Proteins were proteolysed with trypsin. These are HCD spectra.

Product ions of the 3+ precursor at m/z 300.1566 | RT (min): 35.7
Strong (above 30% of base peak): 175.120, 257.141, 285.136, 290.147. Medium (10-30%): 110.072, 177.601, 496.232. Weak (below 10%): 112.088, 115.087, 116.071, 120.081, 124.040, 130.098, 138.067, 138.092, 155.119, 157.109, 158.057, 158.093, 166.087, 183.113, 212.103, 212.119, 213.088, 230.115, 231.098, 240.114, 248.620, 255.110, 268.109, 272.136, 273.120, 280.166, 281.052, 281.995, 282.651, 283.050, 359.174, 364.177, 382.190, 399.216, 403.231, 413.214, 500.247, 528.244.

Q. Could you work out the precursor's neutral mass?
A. From (m/z − 1.00728) × 3 we get 897.448 Da.

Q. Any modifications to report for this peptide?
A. Nope.

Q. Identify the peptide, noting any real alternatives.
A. HFPNIDR (confident, 98%)

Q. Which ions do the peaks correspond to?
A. 110.072 immonium H; 112.088 immonium R-NH3; 120.081 immonium F; 157.109 y1-H2O; 158.093 y1-NH3; 175.120 y1; 212.103 PN internal; 248.620 b4^2+; 257.141 a2; 272.136 y2-H2O; 273.120 y2-NH3; 285.136 b2; 290.147 y2; 359.174 FPN internal; 364.177 b3-H2O; 382.190 b3; 403.231 y3; 496.232 b4; 500.247 y4-NH3

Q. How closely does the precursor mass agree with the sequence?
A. Calculated m/z 300.1558 implies an error of +2.5 ppm.

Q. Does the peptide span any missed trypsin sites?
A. No.

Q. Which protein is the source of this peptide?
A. Cytoplasmic dynein 1 heavy chain 1 (DYNC1H1, Q14204), residues 2857 to 2863.

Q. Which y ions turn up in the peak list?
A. y1, y2 and y3.